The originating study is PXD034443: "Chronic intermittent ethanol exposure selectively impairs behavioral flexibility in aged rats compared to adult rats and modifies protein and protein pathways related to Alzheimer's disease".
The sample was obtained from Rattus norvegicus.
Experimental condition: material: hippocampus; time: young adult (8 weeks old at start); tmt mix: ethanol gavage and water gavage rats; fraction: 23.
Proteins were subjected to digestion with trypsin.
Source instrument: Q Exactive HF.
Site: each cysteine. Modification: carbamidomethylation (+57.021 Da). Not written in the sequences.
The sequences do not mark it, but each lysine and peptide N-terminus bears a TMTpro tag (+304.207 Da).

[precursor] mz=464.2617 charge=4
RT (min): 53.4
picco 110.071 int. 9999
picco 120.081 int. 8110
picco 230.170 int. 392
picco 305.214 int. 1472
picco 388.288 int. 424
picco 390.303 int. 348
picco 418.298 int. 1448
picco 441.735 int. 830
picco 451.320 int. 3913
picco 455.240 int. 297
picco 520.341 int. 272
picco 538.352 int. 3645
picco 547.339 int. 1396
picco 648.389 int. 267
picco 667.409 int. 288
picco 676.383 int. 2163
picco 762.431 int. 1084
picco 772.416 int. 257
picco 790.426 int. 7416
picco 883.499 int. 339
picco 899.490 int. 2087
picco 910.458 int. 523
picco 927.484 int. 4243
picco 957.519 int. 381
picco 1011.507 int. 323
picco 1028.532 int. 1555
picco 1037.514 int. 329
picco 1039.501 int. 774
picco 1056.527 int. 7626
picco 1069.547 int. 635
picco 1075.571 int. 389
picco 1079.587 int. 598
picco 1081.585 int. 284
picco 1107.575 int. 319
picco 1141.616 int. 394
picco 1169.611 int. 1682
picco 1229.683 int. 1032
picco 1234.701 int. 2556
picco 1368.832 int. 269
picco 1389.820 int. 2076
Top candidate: LEENHELFSK [99%]
Modified residues: only the fixed ones
Formula: C71[13C]14H134N16[15N]4O25
Theoretical neutral mass: 1853.0180 Da
Intensity explained: 85%
Bonds covered: 9 of 9
Protein match: Gamma-adducin (Add3, Q62847)
Protein positions: 608-617
Taxon: Rattus norvegicus
Precursor neutral mass: 1853.018 Da
Order not shown by the fragments: none
Fragment annotation:
mz,ion
110.071,imm H
120.081,imm F
305.214,cleaved tag
390.303,a1
418.298,b1
451.320,y1
455.240,b5-H2O^2
520.341,y2-H2O
538.352,y2
547.339,b2
648.389,a3
667.409,y3-H2O
676.383,b3
762.431,a4
772.416,b4-H2O
790.426,b4
899.490,a5
910.458,b5-NH3
927.484,b5
1028.532,a6
1039.501,b6-NH3
1056.527,b6
1141.616,a7
1169.611,b7